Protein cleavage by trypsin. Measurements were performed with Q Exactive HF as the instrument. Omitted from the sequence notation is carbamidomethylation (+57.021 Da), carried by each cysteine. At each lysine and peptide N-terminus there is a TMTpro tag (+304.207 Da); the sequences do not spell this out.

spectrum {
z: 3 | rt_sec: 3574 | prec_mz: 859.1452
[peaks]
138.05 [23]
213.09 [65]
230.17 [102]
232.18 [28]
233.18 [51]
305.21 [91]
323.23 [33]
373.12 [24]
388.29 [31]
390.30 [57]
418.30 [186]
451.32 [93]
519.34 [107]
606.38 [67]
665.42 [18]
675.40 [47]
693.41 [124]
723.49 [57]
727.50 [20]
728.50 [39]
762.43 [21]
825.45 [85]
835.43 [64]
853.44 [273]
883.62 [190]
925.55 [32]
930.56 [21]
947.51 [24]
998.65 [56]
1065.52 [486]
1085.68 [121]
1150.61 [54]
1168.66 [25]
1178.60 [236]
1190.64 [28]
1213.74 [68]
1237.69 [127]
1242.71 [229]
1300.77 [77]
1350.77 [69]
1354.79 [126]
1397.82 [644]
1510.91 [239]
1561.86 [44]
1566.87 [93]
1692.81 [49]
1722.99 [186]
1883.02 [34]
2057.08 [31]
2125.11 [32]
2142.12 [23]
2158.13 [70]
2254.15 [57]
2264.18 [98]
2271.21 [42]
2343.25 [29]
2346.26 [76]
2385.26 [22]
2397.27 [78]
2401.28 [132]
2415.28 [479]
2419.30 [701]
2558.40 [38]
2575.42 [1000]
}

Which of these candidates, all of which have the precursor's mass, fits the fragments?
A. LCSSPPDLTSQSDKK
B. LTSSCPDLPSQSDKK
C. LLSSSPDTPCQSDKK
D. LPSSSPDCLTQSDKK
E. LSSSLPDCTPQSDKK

LTSSCPDLPSQSDKK (B). For the b and y ions, the match counts are 10 for A, 21 for B, 9 for C, 9 for D and 9 for E.

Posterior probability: 99%
Annotation: 213.09 -> internal PD; 305.21 -> cleaved tag; 373.12 -> internal CPD; 390.30 -> a1; 418.30 -> b1; 451.32 -> y1; 519.34 -> b2; 606.38 -> b3; 665.42 -> a4; 675.40 -> b4-H2O; 693.41 -> b4; 825.45 -> a5; 835.43 -> b5-H2O; 853.44 -> b5; 883.62 -> y2; 947.51 -> internal PSQSDK; 998.65 -> y3; 1065.52 -> b7; 1085.68 -> y4; 1150.61 -> a8; 1178.60 -> b8; 1213.74 -> y5; 1300.77 -> y6; 1397.82 -> y7; 1510.91 -> y8; 1692.81 -> b13; 1722.99 -> y10; 1883.02 -> y11; 2057.08 -> y13; 2125.11 -> b14; 2158.13 -> y14; 2575.42 -> precursor